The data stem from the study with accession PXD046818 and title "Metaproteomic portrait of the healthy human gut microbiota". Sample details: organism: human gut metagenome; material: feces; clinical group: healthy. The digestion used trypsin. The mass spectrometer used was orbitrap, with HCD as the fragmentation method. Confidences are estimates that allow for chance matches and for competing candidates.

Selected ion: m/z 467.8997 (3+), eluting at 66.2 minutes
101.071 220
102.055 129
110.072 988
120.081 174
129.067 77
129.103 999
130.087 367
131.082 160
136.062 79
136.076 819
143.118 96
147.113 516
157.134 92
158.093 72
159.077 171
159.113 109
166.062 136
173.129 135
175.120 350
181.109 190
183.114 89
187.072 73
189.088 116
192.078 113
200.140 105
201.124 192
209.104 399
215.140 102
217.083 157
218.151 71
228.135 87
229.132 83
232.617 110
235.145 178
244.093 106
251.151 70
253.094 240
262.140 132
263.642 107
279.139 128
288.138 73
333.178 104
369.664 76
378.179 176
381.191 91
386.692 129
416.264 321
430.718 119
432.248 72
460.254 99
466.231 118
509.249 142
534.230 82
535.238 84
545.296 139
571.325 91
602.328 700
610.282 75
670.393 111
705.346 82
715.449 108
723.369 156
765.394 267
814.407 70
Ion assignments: y1 +R (175.12) | y4 +GLA (416.26) | y6 +GE (602.33) | y7 +Y (765.39) | b2 +HD (253.09) | b3 +K (381.19) | b4 +Q (509.25) | y1-NH3 (158.09) | y2-NH3 (229.13) | int. GEG (244.09) | Imm-Q (101.07) | Imm-E (102.06) | Imm-H (110.07) | Imm-Y (136.08)
Possible identities:
#1 HDKQQYGEGLAR (very high)
Chemical formula: C59H92N20O20; Bond coverage: 7 of 11; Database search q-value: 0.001; Precursor neutral mass: 1400.677 Da